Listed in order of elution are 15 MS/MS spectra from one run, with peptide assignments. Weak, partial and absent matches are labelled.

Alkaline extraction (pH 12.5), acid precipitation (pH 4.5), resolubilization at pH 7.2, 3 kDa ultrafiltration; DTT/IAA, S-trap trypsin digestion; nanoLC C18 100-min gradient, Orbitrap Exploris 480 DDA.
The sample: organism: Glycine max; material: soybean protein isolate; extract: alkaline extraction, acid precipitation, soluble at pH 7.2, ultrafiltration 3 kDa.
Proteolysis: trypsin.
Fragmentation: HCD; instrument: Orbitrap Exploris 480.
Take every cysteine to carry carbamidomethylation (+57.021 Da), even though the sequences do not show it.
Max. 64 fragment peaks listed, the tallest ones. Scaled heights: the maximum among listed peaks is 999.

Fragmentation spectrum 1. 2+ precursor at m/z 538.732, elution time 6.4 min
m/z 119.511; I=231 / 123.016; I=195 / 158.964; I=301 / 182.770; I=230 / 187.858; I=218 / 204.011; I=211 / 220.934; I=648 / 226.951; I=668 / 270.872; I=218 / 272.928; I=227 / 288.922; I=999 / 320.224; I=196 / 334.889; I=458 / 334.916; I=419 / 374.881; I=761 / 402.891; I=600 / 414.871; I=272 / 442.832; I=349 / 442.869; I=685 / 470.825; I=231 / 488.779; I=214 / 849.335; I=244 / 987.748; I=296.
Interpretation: not identified

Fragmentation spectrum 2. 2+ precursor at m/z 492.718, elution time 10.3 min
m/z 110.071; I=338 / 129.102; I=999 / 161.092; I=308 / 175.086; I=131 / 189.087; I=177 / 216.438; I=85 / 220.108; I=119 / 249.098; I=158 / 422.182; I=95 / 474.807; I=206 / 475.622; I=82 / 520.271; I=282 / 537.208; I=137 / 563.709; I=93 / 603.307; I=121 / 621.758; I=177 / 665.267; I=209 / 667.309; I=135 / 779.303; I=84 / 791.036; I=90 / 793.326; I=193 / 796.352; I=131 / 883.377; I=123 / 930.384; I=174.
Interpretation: TSEM(+15.99)GQSTK
Confidence: 90%
Residues whose order the peaks leave open: G5-K9
Marked peaks: y1-H2O (129.102), a2 (161.092), b2 (189.087), y5 (520.271), y6-CH4SO (603.307), y6 (667.309), y7 (796.352), y8 (883.377)

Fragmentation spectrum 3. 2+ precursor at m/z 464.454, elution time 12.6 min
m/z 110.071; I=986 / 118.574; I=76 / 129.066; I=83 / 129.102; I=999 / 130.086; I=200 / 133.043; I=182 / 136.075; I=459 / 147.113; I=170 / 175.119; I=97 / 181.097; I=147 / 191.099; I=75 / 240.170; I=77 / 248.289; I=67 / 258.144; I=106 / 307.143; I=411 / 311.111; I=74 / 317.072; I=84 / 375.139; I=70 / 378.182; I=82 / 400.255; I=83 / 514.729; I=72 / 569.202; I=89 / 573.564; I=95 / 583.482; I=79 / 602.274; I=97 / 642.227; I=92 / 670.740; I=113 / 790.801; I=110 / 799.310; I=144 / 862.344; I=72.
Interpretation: no reliable match

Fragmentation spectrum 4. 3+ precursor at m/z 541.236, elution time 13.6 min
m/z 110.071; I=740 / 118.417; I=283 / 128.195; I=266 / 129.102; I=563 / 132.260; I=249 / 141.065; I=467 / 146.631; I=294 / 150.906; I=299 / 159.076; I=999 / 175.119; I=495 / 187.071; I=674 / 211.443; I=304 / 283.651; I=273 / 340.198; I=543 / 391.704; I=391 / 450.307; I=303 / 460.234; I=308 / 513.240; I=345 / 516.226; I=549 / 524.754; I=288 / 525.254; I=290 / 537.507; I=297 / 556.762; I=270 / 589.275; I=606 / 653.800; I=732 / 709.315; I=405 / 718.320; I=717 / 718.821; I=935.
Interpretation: GEEEEEHAGRGHER
Confidence: 98%
Residues whose order the peaks leave open: G1-E2, A8-E13
Marked peaks: imm H (110.071), a2 (159.076), y1 (175.119), b2 (187.071), y7++ (391.704), y8++ (460.234), y9++ (524.754), y9++ 13C (525.254), y10++ (589.275), y11++ (653.800), y12-H2O++ (709.315), y12++ (718.320), y12++ 13C (718.821)

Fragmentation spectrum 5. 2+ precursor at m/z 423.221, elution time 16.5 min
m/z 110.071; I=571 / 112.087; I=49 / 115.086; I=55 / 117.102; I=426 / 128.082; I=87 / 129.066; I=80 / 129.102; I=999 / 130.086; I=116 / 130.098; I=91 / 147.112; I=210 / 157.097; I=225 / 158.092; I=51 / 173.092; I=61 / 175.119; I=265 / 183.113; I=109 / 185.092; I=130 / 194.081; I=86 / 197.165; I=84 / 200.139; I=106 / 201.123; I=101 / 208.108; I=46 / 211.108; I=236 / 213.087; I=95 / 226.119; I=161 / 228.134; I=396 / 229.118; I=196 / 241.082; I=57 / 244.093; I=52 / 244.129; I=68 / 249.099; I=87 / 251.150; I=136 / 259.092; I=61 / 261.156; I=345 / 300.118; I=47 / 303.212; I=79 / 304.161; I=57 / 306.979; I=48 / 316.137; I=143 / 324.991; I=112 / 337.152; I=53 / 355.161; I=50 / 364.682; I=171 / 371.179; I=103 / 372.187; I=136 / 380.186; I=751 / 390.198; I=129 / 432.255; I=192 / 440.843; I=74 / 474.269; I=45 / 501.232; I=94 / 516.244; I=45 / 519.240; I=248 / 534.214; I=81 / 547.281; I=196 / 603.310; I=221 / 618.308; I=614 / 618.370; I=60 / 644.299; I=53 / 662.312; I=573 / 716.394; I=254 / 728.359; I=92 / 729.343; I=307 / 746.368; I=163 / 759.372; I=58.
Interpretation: VQVEENK
Confidence: 98%
Residues whose order the peaks leave open: none
Marked peaks: y1-H2O (129.102), y1-NH3 (130.086), y1 (147.112), a2 (200.139), b2-NH3 (211.108), b2 (228.134), y2-NH3 (244.129), y2 (261.156), y6-H2O++ (364.682), y3-H2O (372.187), y3 (390.198), y4-H2O (501.232), y4 (519.240), y5 (618.308), y6-H2O (728.359), y6-NH3 (729.343), y6 (746.368)

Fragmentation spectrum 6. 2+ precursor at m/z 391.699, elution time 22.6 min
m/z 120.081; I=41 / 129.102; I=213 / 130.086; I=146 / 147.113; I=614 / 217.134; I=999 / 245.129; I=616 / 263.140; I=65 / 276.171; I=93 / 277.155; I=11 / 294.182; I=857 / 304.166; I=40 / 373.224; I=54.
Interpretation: unidentified

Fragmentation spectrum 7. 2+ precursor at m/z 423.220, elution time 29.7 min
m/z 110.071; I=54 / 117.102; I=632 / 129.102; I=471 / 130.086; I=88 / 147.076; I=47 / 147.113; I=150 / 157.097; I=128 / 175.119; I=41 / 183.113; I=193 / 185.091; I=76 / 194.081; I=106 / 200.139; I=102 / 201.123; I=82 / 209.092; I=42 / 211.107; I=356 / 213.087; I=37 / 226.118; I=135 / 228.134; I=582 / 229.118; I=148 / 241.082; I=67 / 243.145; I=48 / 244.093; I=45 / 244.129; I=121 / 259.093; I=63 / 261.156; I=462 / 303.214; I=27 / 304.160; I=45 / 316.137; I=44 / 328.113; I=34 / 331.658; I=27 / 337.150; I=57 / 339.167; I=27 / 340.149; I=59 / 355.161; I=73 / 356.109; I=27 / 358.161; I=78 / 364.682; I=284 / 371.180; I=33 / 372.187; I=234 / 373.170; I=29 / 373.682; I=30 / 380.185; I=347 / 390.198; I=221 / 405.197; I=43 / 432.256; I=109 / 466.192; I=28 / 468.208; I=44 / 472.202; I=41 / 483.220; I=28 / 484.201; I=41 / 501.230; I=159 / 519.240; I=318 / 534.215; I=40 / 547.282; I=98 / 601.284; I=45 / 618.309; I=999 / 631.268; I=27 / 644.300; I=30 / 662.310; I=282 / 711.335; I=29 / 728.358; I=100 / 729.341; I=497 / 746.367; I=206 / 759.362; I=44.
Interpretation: VQVEENK
Confidence: 99%
Residues whose order the peaks leave open: none
Marked peaks: y1-H2O (129.102), y1-NH3 (130.086), y1 (147.113), a2 (200.139), internal-VE-CO (201.123), b2-NH3 (211.107), b2 (228.134), internal-VE (229.118), internal-EE-H2O (241.082), y2-H2O (243.145), internal-EN (244.093), y2-NH3 (244.129), internal-EE (259.093), y2 (261.156), internal-VEE-H2O (340.149), internal-VEE (358.161), y6-H2O++ (364.682), y3-H2O (372.187), y3-NH3 (373.170), y3 (390.198), internal-VEEN (472.202), y4-H2O (501.230), y4 (519.240), y5-NH3 (601.284), y5 (618.309), y6-H2O (728.358), y6-NH3 (729.341), y6 (746.367)

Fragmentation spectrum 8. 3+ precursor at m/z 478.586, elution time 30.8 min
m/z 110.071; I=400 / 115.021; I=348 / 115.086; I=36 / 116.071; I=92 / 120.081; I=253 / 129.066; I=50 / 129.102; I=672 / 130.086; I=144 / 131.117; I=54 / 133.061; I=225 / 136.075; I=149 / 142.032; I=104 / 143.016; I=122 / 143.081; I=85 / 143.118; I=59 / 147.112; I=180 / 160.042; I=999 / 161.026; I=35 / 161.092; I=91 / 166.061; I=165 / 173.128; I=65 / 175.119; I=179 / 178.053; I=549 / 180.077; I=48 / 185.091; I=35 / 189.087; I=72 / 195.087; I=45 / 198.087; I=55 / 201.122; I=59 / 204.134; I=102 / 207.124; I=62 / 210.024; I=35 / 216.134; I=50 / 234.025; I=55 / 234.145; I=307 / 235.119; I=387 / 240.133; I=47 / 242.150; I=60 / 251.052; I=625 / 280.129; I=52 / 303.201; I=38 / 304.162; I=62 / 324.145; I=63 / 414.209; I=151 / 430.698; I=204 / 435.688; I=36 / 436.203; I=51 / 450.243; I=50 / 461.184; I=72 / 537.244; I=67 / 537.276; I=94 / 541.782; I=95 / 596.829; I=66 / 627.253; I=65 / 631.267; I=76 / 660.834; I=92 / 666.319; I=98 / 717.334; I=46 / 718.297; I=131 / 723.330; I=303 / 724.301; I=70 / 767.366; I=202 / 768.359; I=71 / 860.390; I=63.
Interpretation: LSGGDHVHAGTVVGK
Confidence: 75%
Close rivals: another sequence or form [25%]
Marked peaks: imm H (110.071), y1-H2O (129.102), y1-NH3 (130.086), y1 (147.112), a2 (173.128), b2 (201.122), y2 (204.134), b3-H2O (240.133), y3 (303.201), y14++ (660.834), b7 (666.319)

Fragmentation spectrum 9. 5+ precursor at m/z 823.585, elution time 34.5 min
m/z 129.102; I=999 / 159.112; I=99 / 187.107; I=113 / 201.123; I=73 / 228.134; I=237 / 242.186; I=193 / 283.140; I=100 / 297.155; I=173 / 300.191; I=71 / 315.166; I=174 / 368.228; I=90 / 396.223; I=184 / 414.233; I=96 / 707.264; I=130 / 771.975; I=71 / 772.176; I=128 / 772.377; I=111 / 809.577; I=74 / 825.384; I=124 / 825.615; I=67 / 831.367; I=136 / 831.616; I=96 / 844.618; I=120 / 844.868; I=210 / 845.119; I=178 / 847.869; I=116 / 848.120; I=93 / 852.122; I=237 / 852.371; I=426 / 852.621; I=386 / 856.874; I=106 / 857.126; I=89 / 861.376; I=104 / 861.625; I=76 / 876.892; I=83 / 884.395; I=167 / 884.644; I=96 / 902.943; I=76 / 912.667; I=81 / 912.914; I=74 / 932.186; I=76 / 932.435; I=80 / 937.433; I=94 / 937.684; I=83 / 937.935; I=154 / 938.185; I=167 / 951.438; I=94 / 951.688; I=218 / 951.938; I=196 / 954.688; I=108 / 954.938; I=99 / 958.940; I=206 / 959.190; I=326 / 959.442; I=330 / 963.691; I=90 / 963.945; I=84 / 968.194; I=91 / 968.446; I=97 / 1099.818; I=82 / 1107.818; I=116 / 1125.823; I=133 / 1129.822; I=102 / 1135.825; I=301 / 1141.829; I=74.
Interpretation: none found

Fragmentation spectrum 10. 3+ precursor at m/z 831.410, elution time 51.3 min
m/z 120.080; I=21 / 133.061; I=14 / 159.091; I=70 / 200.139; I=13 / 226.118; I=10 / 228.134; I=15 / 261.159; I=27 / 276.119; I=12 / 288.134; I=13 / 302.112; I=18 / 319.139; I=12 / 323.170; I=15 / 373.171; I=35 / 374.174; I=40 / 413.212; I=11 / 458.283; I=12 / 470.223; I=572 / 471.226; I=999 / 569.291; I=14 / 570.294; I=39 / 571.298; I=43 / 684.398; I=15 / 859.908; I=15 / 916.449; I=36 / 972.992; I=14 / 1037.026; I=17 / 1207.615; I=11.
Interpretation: none found

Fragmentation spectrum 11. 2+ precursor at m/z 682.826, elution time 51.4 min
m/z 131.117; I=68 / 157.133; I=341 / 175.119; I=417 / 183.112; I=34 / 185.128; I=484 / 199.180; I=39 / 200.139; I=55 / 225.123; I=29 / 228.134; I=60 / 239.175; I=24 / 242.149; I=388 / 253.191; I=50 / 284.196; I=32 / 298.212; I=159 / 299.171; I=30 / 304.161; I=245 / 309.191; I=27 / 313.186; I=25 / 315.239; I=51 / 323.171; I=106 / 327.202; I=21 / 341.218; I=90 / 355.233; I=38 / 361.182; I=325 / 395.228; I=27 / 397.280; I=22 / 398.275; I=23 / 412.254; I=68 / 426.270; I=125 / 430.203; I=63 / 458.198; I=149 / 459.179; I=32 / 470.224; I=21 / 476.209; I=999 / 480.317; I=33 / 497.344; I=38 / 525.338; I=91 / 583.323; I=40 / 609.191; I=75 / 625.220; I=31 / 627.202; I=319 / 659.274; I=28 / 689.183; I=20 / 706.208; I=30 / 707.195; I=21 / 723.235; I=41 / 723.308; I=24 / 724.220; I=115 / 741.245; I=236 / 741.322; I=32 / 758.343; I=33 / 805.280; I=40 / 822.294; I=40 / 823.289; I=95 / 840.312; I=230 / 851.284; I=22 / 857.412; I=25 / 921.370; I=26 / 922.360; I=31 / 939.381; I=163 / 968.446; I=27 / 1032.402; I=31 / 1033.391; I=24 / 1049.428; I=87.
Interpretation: unidentified

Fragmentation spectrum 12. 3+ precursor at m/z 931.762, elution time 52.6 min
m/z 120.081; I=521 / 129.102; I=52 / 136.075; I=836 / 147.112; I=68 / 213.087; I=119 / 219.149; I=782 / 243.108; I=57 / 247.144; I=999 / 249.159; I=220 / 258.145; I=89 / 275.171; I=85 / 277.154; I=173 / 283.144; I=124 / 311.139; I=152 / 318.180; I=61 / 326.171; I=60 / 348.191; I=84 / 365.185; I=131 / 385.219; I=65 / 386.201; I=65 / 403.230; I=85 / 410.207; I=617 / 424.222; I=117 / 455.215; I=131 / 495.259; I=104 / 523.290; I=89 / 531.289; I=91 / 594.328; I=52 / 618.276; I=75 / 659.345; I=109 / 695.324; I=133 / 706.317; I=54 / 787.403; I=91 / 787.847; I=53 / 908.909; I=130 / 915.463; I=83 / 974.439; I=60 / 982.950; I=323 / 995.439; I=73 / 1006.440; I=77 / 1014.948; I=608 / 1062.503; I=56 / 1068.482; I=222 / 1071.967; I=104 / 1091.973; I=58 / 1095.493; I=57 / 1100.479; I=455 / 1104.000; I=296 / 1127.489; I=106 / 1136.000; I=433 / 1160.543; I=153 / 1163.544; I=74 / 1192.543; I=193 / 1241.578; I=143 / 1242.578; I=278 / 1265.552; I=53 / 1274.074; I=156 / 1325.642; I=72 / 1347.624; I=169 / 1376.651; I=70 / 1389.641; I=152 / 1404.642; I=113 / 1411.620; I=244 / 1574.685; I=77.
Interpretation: unidentified

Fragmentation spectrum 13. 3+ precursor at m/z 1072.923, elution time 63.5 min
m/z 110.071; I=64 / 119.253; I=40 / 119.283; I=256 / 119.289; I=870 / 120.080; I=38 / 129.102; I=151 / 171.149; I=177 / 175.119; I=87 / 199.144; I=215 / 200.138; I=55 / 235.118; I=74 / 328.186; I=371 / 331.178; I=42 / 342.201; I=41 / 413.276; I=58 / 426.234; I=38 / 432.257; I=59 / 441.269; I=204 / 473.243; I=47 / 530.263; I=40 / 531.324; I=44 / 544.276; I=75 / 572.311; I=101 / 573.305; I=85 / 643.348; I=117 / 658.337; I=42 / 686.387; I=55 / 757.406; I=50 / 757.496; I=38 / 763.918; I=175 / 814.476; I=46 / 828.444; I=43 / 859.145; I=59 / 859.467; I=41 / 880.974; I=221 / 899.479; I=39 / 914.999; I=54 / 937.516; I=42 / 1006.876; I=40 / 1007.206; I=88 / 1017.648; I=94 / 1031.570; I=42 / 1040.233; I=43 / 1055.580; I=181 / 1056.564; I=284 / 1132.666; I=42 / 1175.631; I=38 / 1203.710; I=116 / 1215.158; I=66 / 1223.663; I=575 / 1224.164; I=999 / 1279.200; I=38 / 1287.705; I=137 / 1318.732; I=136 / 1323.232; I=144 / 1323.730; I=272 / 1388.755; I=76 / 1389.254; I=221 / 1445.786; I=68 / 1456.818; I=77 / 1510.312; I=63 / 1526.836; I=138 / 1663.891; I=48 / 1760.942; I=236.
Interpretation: VVELMAKPNTLFLPHHADADFLLLVLSGR
Confidence: 99%
Residues whose order the peaks leave open: P8-F12, H16-A17, F21-L22, L26-G28
Marked peaks: imm H (110.071), imm F (120.080), a2 (171.149), y1 (175.119), b2 (199.144), internal-AK (200.138), internal-PH (235.118), b3 (328.186), internal-MAK (331.178), internal-VEL (342.201), a4 (413.276), b8-NH3++ (426.234), y4 (432.257), b4 (441.269), internal-VELM (473.243), y5 (531.324), b5 (572.311), internal-PNTLF (573.305), b6 (643.348), y13-H2O++ (686.387), y7 (757.496), y14++ (763.918), y16++ (880.974), y17++ (937.516), y27+++ (1006.876), y27+++ 13C (1007.206), y9 (1017.648), y10 (1132.666), y11 (1203.710), y22-NH3++ (1215.158), y22++ (1223.663), y22++ 13C (1224.164), y23-NH3++ (1279.200), y23++ (1287.705), y12 (1318.732), y24++ (1323.232), y24++ 13C (1323.730), y25++ (1388.755), y25++ 13C (1389.254), b13 (1456.818), y14 (1526.836), y15 (1663.891), y16 (1760.942)

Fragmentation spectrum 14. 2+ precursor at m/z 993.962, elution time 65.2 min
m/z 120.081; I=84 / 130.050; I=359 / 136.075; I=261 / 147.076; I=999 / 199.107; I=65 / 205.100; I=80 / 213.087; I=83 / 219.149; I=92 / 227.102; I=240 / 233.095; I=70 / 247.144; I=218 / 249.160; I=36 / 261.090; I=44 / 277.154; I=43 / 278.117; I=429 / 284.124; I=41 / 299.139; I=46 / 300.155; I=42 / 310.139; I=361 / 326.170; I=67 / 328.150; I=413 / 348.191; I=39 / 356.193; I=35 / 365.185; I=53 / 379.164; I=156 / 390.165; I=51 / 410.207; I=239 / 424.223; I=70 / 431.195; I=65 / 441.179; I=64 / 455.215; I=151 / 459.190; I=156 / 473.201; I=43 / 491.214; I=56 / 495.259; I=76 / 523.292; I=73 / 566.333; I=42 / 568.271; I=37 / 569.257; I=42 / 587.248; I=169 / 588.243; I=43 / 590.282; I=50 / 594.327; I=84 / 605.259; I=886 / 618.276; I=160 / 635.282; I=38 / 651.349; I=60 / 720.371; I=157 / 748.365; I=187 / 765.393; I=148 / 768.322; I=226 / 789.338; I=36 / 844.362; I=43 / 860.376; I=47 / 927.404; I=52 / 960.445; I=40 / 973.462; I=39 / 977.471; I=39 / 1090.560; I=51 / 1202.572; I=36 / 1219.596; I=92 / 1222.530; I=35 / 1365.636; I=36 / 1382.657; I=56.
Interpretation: no reliable match

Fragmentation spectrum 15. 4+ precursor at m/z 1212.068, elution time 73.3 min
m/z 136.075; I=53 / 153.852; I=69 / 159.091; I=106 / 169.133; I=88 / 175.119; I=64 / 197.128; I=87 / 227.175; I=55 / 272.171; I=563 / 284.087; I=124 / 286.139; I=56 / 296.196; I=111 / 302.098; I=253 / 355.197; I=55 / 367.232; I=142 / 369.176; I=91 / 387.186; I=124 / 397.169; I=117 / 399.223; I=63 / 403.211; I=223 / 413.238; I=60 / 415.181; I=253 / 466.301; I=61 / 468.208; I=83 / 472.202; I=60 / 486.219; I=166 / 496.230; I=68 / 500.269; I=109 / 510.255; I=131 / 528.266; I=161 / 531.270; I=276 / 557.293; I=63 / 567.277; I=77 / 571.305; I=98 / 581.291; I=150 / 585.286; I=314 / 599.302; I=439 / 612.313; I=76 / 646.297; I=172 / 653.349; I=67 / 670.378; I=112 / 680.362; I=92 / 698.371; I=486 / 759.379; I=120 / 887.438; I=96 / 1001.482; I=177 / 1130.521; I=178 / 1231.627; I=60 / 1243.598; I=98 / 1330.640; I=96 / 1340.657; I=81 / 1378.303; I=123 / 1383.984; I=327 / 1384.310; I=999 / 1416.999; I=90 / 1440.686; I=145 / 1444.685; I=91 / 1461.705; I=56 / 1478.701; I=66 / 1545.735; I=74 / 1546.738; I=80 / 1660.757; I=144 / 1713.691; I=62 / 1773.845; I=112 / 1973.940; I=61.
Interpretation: no confident match